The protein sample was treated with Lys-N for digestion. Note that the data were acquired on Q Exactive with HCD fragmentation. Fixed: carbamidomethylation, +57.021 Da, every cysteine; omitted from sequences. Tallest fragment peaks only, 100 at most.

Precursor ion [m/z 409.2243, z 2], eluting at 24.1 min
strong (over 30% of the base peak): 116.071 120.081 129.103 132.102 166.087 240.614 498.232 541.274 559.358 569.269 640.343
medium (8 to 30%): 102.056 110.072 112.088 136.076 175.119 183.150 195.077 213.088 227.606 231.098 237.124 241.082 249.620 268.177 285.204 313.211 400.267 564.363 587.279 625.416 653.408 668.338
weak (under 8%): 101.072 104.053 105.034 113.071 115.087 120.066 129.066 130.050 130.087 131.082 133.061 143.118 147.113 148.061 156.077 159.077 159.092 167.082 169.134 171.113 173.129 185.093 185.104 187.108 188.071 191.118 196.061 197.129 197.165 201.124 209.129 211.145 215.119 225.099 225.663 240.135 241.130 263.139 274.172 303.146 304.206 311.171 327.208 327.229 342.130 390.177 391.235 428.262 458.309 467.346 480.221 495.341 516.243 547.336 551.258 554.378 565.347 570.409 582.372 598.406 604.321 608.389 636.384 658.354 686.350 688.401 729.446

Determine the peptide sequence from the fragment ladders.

With a charge of 2+, the precursor at m/z 409.2243 amounts to 816.434 Da as a neutral molecule.

y series from the C-terminal end, starting value H2O + H+ (19.018):
y1 132.102: +113.084 = L/I
y? 458.309: +326.207 = an unread stretch
y? 559.358: +101.049 = T
y? 688.401: +129.043 = E
What remains between the final y ion and the whole peptide (MH+)? 129.04 = E

The b ions, taken from the N-terminus, build up from a proton (1.007):
b? 516.243: +515.236 = an unread stretch
b? 587.279: +71.036 = A
b? 686.350: +99.071 = V
From the last b ion to the whole peptide (MH+, less water): 113.08 = L/I

Across the two ladders, b 516.243 to the complement of y 458.309: 156.10 = R

Peptide: EETRAVL | calculated mass: 816.434 Da. The ladders do not distinguish L from I.

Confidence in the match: very strong, 99%
Fragment ions:
| m/z | ion |
|---|---|
| 498.23 | b4-H2O |
| 569.27 | b5-H2O |
| 132.10 | y1 |
| 559.36 | y5 |
| 668.34 | b6-H2O |
| 102.06 | a1 |
| 249.62 | b4-H2O++ |
| 231.10 | a2 |
| 112.09 | Imm-R-NH3 |
| 241.08 | b2-H2O |
| 587.28 | b5 |
| 658.35 | a6 |
| 688.40 | y6 |
| 458.31 | y4 |
| 686.35 | b6 |
| 428.26 | int. TRAV |
| 516.24 | b4 |
| 342.13 | b3-H2O |